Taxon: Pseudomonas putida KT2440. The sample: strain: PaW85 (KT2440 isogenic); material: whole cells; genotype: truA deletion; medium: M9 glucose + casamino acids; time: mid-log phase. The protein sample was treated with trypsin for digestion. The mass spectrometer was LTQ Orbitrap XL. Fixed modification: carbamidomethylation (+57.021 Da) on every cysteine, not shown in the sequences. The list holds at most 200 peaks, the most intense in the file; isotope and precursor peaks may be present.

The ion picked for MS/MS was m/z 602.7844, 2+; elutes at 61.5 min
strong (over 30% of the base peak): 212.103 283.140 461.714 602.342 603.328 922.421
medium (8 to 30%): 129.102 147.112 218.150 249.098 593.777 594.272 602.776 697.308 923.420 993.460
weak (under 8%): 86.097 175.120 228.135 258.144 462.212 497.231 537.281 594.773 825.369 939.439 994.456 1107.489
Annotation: y1 = 175.120, b2 = 212.103, b3 = 283.140, y8(2+) = 461.714, y8(2+) 13C = 462.212, y9(2+) = 497.231, y5 = 537.281, p-18(2+) = 593.777, p-17(2+) = 594.272, p-17(2+) 13C = 594.773, p(2+) = 602.776, y6 = 697.308, y7 = 825.369, y8 = 922.421, y8 13C = 923.420, y9 = 993.460, y9 13C = 994.456, y10 = 1107.489
Rank 1: PNAPQCGFSAR (high, 90%)
Mods: only the fixed ones | Molecular formula: C50H77N17O16S | Theoretical neutral mass: 1203.5455 Da | Backbone bonds with an ion: 7 of 10 | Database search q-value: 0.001 | From protein: Glutaredoxin (grxD, Q88NX2) | Measured neutral mass: 1203.554 Da | Specificity: one end was not made by the enzyme